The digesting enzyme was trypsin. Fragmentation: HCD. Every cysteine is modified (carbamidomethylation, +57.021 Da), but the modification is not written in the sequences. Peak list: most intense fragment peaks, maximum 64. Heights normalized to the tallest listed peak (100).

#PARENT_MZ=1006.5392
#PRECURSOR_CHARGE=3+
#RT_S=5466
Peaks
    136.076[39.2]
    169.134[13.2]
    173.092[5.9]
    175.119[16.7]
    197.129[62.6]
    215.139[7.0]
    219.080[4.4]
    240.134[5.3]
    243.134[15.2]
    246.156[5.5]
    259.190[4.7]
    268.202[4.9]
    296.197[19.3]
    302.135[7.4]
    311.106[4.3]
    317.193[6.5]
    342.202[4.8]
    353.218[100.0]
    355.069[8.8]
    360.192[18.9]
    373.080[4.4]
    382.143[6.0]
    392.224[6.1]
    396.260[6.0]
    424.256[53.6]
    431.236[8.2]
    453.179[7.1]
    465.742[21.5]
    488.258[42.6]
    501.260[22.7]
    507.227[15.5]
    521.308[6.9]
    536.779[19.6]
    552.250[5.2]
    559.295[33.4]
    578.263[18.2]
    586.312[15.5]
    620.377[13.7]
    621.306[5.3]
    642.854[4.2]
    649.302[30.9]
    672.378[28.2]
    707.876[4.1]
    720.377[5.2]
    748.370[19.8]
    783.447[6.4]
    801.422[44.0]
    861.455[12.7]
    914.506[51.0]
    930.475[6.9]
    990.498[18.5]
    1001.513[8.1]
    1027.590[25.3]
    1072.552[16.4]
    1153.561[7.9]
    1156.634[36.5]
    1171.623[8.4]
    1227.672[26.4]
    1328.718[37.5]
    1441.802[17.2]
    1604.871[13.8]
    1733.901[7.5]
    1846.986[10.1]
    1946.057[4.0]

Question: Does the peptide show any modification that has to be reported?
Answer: Yes, this peptide carries acetylation on the N-terminus.

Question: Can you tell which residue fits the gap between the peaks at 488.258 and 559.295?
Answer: A residue mass of 71.037, that of alanine (A), matches the observed gap of 71.037.

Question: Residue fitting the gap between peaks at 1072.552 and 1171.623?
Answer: Gap: 99.071 | Match: valine (V) | Residue mass: 99.068

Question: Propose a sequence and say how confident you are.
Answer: (ac)-IGVGAPVYMAAVLEYLTAEILELAGNAAR (secure, 99%)

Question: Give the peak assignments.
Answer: {"imm(Y)": 136.08, "int(PV-CO)": 169.13, "int(TA)": 173.09, "y1": 175.12, "int(PV)": 197.13, "int(LT)": 215.14, "int(LE)": 243.13, "y2": 246.16, "int(TAE)": 302.14, "y3": 317.19, "int(VLE)": 342.20, "int(PVY)": 360.19, "y4": 431.24, "y5": 488.26, "y6": 559.30, "y7": 672.38, "y8": 801.42, "y9": 914.51, "b9": 930.48, "b10": 1001.51, "y10": 1027.59, "b11": 1072.55, "y11": 1156.63, "b12": 1171.62, "y12": 1227.67, "y13": 1328.72, "y14": 1441.80, "y15": 1604.87, "y16": 1733.90, "y17": 1846.99, "y18": 1946.06}

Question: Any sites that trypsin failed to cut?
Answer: No.

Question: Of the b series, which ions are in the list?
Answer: b9, b10, b11 and b12.